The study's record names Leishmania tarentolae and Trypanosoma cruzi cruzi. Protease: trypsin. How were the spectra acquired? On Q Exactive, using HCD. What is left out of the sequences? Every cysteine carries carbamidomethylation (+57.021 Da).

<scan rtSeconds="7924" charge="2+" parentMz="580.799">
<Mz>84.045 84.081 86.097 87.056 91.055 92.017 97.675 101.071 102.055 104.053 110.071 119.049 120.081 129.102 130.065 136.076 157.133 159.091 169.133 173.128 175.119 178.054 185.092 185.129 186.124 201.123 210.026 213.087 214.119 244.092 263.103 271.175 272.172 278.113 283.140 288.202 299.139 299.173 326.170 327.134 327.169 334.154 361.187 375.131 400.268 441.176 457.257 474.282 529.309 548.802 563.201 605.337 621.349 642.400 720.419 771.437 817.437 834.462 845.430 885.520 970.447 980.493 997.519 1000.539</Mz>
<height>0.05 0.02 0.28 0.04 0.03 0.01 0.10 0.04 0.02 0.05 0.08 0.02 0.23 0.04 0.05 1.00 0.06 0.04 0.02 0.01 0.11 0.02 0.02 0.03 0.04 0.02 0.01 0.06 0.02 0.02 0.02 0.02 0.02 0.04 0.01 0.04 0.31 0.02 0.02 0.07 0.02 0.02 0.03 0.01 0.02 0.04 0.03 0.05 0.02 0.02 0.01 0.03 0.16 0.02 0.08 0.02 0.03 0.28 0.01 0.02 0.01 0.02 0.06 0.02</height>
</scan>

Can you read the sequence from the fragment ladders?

With a charge of 2+, the precursor at m/z 580.799 amounts to 1159.583 Da as a neutral molecule.

Stepping through the y ions from the C-terminus, beginning from water plus a proton (19.018):
y1 175.119: +156.101 = R
y2 288.202: +113.083 = L/I
y3 474.282: +186.080 = W
y4 621.349: +147.067 = F
y5 720.419: +99.070 = V
y6 834.462: +114.043 = N
y7 997.519: +163.057 = Y
Remainder from the last y ion to MH+: 163.07 = Y

Start at 1.007 (a proton) and follow the b series from the N-terminus:
b2 327.134: +326.127 = possibly Y + Y
b3 441.176: +114.042 = N

Answer: the peptide is YYNVFWIR, with calculated mass 1159.581 Da. The ladders do not distinguish L from I.

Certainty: confident
Interpreted peaks: 136.076 is immonium Y, 299.139 is a2, 834.462 is y6, 86.097 is immonium L/I, 120.081 is immonium F, 621.349 is y4, 175.119 is y1, 720.419 is y5, 327.134 is b2, 997.519 is y7, 474.282 is y3, 441.176 is b3, 87.056 is immonium N, 186.124 is int. NV-CO, 159.091 is immonium W, 278.113 is int. YN, 288.202 is y2, 817.437 is y6-NH3, 457.257 is y3-NH3, 361.187 is int. NVF, 334.154 is int. FW, 980.493 is y7-NH3, 271.175 is y2-NH3, 214.119 is int. NV